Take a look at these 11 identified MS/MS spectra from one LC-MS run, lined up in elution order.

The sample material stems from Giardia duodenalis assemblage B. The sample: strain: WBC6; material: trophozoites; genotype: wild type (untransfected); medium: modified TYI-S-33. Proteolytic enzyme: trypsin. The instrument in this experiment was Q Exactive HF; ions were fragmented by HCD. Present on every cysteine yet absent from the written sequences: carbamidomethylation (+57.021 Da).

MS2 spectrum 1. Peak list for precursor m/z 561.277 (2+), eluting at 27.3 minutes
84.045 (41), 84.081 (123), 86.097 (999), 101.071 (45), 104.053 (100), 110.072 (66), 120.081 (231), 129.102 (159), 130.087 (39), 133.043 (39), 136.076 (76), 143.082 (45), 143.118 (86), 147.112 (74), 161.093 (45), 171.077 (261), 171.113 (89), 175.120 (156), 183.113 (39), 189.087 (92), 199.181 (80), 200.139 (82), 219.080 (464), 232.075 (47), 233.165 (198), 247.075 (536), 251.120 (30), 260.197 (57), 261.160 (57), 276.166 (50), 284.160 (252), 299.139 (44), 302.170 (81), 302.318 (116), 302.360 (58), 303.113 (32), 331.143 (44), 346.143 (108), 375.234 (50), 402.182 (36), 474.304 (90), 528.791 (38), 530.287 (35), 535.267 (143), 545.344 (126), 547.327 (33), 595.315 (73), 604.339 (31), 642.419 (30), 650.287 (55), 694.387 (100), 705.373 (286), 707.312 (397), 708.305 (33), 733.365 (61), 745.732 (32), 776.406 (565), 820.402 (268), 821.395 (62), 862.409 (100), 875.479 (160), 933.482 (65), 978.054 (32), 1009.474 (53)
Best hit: DMVACAVVTR (99%)
Chemical formula: C45H80N14O15S2
Matched intensity: 35%
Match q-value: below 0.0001
Ions assigned:
104.053  Imm-M
133.043  Imm-C(cam)
175.120  y1
219.080  a2
247.075  b2
276.166  y2
303.113  int ACA
331.143  int VAC
346.143  b3
375.234  y3
402.182  int VACA
474.304  y4
545.344  y5
705.373  y6
776.406  y7
875.479  y8

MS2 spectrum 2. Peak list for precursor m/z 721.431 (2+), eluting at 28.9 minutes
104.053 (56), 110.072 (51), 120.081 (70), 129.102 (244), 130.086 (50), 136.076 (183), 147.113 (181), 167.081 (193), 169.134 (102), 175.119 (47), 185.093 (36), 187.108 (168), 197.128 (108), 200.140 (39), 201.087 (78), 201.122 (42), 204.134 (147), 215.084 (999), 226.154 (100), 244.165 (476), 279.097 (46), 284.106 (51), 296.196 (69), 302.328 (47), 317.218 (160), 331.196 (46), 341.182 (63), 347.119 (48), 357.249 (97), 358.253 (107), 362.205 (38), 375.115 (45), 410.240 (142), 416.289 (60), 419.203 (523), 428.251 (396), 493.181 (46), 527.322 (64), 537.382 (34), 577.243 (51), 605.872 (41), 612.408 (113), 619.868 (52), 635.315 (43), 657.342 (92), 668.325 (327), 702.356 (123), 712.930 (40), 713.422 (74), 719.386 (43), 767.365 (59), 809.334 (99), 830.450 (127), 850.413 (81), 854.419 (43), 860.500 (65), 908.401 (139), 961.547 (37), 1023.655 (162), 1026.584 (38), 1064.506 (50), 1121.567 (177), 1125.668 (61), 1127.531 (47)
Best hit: RFDPSVKPVVLGK (99%)
Chemical formula: C67H112N18O17
Matched intensity: 29%
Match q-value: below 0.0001
Ions assigned:
120.081  Imm-F
129.102  y1-H2O
130.086  y1-NH3
147.113  y1
187.108  y2-NH3
204.134  y2
296.196  int PVV
317.218  y3
416.289  y4
419.203  b3
612.408  y6
619.868  b11++
702.356  b6
830.450  b7
1023.655  y10
Probably mixed in: DVYDVQSAAMAGSK (2+), giving y4 362.205, y7 635.315, y9 850.413, y11 1064.506

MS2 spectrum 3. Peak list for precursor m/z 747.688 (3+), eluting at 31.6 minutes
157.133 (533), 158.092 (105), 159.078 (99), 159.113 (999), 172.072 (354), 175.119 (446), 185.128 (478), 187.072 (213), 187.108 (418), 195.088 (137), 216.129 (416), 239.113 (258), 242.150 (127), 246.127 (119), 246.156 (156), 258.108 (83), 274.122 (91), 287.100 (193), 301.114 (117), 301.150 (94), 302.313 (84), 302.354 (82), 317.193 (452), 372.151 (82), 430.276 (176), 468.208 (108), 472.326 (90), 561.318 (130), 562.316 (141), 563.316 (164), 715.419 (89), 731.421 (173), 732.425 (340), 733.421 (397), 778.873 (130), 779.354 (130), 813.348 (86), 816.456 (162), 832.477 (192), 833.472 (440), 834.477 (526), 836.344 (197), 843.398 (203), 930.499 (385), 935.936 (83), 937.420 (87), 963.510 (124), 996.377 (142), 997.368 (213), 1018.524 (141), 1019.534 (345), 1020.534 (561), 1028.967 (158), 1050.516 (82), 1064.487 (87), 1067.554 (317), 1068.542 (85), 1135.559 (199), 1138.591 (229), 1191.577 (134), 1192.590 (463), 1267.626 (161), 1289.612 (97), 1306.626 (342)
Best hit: LAGENAESAMEAHNTNEIALR (99%)
Chemical formula: C91H149N29O35S
Matched intensity: 29%
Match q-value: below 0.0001
Ions assigned:
157.133  a2
158.092  y1-NH3
175.119  y1
185.128  b2
242.150  b3
258.108  int AGE
301.114  int GEN
372.151  int AGEN
468.208  b5-NH3
472.326  y4
715.419  y6
778.873  y14++
816.456  y7
843.398  b9
930.499  y8
935.936  y17++
1028.967  y19++
1050.516  y9-NH3
1064.487  y20++
1067.554  y9
1138.591  y10
1267.626  y11

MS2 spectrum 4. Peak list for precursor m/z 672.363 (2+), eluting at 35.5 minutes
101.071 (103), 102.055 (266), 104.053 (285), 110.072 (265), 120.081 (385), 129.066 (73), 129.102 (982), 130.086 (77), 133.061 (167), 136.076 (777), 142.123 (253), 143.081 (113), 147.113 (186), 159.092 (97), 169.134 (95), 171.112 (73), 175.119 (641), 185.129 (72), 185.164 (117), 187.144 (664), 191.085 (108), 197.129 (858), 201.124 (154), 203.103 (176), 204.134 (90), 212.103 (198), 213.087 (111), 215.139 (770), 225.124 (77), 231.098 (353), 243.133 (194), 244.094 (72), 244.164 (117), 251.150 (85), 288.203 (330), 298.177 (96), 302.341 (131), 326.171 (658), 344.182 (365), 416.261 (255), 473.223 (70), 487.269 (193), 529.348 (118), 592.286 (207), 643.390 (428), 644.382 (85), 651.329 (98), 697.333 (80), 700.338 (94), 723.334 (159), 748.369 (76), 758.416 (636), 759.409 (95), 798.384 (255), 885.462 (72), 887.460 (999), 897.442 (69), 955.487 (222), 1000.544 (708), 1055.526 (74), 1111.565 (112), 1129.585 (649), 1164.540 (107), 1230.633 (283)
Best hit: ITELEDNLQLR (99%)
Chemical formula: C57H98N16O21
Matched intensity: 59%
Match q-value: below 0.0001
Ions assigned:
101.071  Imm-Q
102.055  Imm-E
175.119  y1
187.144  a2
197.129  b2-H2O
203.103  int TE-CO
213.087  int TE-H2O
215.139  b2
225.124  int EL-H2O
231.098  int TE
243.133  int EL
288.203  y2
326.171  b3-H2O
344.182  b3
416.261  y3
473.223  int TELE
529.348  y4
643.390  y5
758.416  y6
887.460  y7
1000.544  y8
1111.565  y9-H2O
1129.585  y9
1230.633  y10

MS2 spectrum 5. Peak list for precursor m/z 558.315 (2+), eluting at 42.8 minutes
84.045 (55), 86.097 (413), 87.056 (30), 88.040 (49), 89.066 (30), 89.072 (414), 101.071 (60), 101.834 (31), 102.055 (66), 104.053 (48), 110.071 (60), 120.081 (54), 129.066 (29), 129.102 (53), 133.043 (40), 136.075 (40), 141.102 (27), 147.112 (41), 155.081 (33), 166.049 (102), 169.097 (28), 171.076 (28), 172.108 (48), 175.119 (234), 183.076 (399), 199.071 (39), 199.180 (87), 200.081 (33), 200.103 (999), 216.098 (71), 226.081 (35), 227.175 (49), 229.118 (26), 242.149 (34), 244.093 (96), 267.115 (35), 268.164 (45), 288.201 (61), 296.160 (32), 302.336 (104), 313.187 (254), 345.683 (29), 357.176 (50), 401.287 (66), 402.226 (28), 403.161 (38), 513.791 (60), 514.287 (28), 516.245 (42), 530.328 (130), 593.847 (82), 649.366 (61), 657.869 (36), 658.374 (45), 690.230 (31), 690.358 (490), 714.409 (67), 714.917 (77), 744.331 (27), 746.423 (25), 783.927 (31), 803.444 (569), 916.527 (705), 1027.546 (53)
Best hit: AQLLCELIR (99%)
Chemical formula: C48H86N14O14S
Matched intensity: 70%
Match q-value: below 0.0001
Ions assigned:
84.045  Imm-E-H2O
86.097  Imm-L/I
101.071  Imm-Q
102.055  Imm-E
133.043  Imm-C(cam)
172.108  a2
175.119  y1
183.076  b2-NH3
199.180  int LL-CO
200.103  b2
227.175  int LL
242.149  int QL
288.201  y2
296.160  b3-NH3
313.187  b3
345.683  y5++
401.287  y3
402.226  y6++
403.161  int LCE
513.791  y8-H2O++
514.287  y8-NH3++
516.245  int LLCE
530.328  y4
690.358  y5
803.444  y6
916.527  y7

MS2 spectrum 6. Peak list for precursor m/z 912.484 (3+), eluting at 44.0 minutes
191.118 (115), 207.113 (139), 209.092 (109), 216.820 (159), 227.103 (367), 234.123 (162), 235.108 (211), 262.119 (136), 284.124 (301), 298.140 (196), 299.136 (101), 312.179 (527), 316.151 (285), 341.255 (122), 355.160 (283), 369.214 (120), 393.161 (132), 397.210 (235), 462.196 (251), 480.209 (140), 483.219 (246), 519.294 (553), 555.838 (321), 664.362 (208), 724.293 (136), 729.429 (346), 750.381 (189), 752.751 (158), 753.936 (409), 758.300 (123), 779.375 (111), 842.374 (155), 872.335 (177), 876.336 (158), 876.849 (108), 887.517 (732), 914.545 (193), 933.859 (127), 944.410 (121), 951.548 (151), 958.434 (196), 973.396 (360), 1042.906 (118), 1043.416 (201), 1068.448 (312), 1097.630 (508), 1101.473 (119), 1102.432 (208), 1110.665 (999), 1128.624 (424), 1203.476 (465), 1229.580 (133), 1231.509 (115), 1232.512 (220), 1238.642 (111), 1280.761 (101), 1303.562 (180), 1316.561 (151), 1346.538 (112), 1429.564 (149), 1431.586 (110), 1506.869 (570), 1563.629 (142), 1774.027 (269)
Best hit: YASGTPEQGAPGLPEGLPVGKPIPQFK (90%)
Chemical formula: C126H195N31O37
Matched intensity: 50%
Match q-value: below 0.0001
Ions assigned:
207.113  a2
209.092  int PE-H2O
227.103  int PE
235.108  b2
284.124  int PEG
355.160  int PEQ
397.210  int GLPE
462.196  b5-H2O
480.209  b5
483.219  int PEQGA
519.294  y4
555.838  y10++
729.429  y6
753.936  y14++
887.517  y17++
914.545  y8
944.410  b10-H2O
951.548  y19++
1110.665  y10
1128.624  y22++
1229.580  b13
1506.869  y14
1774.027  y17

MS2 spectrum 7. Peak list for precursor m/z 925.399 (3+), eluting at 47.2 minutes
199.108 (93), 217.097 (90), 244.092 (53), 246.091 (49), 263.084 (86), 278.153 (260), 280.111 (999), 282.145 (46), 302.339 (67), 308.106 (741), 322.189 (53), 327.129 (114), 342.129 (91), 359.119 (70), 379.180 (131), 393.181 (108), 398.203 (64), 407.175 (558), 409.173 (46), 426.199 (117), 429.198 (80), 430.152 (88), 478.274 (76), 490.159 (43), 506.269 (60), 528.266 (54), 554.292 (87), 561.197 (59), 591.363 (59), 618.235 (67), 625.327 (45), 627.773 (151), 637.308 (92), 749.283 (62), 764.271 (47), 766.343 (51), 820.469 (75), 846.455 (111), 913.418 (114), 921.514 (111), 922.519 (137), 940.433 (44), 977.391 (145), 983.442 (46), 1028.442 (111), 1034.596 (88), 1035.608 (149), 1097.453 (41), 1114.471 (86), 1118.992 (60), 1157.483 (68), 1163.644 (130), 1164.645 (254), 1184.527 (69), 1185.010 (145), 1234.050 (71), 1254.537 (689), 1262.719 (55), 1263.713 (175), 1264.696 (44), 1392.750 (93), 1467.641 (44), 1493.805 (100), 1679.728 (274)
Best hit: CFVMNEDAKPDNVPEDFEMLDMK (99%)
Chemical formula: C118H180N28O41S4
Matched intensity: 62%
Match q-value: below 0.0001
Ions assigned:
244.092  int NE
246.091  int MN
278.153  y2
280.111  a2
308.106  b2
327.129  int PDN
342.129  int PED
359.119  int NED
379.180  a3
393.181  y3
407.175  b3
426.199  int PDNV
490.159  int MNED
506.269  y4
627.773  y10++
637.308  y5
749.283  int PEDFEM
764.271  b6-NH3
766.343  y6
913.418  y7
1028.442  y8
1118.992  y19++
1157.483  y9
1234.050  y21++
1254.537  y10
1467.641  y12
1679.728  y14
Probably mixed in: GTPTTEVELTTQLGVFR (2+), giving y2 322.189, y4 478.274, y5 591.363, y7 820.469, y8 921.514, y9 1034.596, y10 1163.644

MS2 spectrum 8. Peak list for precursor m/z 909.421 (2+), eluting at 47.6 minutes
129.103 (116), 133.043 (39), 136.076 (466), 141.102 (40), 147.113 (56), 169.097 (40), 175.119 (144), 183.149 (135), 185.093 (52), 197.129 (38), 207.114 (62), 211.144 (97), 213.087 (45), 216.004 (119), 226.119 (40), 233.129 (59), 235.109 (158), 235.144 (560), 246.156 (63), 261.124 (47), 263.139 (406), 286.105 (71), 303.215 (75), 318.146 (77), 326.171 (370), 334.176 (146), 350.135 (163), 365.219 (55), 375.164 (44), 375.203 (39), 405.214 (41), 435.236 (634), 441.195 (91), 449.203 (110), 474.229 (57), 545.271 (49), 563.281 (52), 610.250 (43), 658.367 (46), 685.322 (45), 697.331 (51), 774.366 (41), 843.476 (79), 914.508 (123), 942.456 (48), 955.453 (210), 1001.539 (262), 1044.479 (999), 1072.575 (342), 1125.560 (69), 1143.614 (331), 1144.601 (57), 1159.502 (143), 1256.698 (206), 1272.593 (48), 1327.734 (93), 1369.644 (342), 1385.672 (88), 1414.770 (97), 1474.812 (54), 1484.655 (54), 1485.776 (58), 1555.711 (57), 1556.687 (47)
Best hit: VYADPLDPSYFDPYR (99%)
Chemical formula: C86H116N18O26
Matched intensity: 60%
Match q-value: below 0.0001
Ions assigned:
136.076  Imm-Y
175.119  y1
183.149  int PL-CO
185.093  int PS
211.144  int PL
213.087  int DP
233.129  int PY-CO
235.144  a2
261.124  int PY
263.139  b2
326.171  int DPL
334.176  b3
350.135  int YAD
435.236  y3
441.195  int DPLD
449.203  b4
610.250  int PSYFD
685.322  y11++
697.331  y5
774.366  b7
1044.479  y8
1159.502  y9
1272.593  y10
1369.644  y11
1555.711  y13
Probably mixed in: YAVASALAASANAALVEAR (2+), giving b2 235.109, y2 246.156, b4 405.214, b6 563.281, y9 914.508, y10 1001.539, y11 1072.575, y12 1143.614, y13 1256.698, y14 1327.734, y15 1414.770

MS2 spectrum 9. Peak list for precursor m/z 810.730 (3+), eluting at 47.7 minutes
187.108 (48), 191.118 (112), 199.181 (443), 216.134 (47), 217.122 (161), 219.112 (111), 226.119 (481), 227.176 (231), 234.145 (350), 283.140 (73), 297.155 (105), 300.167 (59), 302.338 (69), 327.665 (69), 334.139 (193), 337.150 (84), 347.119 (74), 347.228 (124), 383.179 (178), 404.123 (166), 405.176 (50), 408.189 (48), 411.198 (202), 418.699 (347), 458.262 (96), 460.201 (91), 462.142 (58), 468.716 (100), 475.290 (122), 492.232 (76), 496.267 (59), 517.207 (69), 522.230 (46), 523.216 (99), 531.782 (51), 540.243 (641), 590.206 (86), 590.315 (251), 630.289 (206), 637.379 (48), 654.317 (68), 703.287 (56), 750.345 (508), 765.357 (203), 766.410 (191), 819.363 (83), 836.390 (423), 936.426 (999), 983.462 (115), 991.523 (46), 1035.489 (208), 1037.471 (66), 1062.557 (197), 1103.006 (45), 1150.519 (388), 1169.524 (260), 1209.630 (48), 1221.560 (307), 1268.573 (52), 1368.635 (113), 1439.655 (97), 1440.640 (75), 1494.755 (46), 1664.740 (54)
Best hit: IIPQGQEPQAFADVWCDQISK (99%)
Chemical formula: C108H164N28O34S
Matched intensity: 74%
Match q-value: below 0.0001
Ions assigned:
191.118  int AF-CO
199.181  a2
216.134  y2-H2O
217.122  y2-NH3
219.112  int AF
226.119  int PQ
227.176  b2
234.145  y2
283.140  int PQG
297.155  int PQA
334.139  int FAD
347.119  int WC
347.228  y3
404.123  int CDQ
405.176  int AFAD
411.198  int PQGQ
458.262  y4-NH3
460.201  y7-NH3++
462.142  int WCD
468.716  y7++
475.290  y4
517.207  int CDQI
540.243  int PQGQE
590.206  int WCDQ
590.315  y5
630.289  int PQAFAD
750.345  y6
766.410  b7
936.426  y7
991.523  b9
1035.489  y8
1062.557  b10
1150.519  y9
1209.630  b11
1221.560  y10
1368.635  y11
1439.655  y12
1494.755  b14

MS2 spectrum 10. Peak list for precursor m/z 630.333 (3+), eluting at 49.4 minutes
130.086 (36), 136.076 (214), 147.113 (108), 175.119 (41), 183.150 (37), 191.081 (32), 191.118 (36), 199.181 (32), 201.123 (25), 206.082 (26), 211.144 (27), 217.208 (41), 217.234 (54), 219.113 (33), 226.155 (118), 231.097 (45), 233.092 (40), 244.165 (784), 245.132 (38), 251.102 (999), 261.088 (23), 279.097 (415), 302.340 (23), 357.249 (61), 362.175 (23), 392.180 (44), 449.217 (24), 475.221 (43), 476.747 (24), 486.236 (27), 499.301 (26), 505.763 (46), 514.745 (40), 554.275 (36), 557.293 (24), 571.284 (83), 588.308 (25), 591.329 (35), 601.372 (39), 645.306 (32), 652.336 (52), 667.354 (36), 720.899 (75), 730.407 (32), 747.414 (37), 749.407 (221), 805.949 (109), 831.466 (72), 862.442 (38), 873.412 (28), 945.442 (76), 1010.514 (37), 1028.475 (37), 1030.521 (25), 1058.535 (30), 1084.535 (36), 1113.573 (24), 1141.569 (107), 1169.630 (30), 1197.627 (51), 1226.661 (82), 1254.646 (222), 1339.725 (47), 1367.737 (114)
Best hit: DYLGPGRDAITEMLIPK (99%)
Chemical formula: C84H137N21O26S
Matched intensity: 70%
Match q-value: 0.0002
Ions assigned:
130.086  y1-NH3
136.076  Imm-Y
147.113  y1
183.150  int IP-CO
211.144  int IP
226.155  y2-H2O
231.097  int TE
244.165  y2
245.132  int ML
251.102  a2
261.088  b2-H2O
279.097  b2
357.249  y3
392.180  b3
475.221  int ITEM
557.293  y10-NH3++
571.284  b11-H2O++
601.372  y5
720.899  y13++
749.407  y14++
805.949  y15++
831.466  y7
945.442  b9
1058.535  b10
1141.569  b11-H2O

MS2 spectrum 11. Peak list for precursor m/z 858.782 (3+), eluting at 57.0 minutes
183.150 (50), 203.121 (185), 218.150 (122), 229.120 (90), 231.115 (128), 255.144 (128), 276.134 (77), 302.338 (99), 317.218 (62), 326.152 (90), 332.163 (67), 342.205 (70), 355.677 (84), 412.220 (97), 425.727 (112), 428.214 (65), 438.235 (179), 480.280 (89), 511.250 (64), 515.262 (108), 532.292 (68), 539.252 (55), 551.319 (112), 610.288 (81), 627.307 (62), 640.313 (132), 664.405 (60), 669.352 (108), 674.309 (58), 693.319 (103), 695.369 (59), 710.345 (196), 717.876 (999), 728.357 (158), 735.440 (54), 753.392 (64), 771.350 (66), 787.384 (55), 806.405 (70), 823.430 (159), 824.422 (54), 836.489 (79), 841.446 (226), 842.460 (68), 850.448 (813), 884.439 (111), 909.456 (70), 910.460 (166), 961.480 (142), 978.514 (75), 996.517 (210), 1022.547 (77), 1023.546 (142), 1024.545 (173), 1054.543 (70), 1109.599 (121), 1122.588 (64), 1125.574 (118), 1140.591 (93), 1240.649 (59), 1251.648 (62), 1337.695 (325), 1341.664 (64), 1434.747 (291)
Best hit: QAIDQATIIDAPPMICTAIIGYAK (99%)
Chemical formula: C114H188N28O35S2
Matched intensity: 52%
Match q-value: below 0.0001
Ions assigned:
218.150  y2
229.120  int ID
326.152  int PPM
342.205  int IID
428.214  b4
438.235  y4
539.252  b5-NH3
551.319  y5
610.288  b6-NH3
627.307  b6
664.405  y6
669.352  y12++
710.345  b7-H2O
717.876  y13++
728.357  b7
735.440  y7
753.392  y14++
823.430  b8-H2O
824.422  b8-NH3
836.489  y8
841.446  b8
978.514  y9-H2O
996.517  y9
1109.599  y10
1122.588  b11-H2O
1140.591  b11
1240.649  y11
1337.695  y12
1434.747  y13
Probably mixed in: MVTMDGLNWGESEFQPLCYGLK (3+), giving b2 231.115, y3 317.218, b3 332.163, y4 480.280, y5 640.313, y7 850.448, y9 1125.574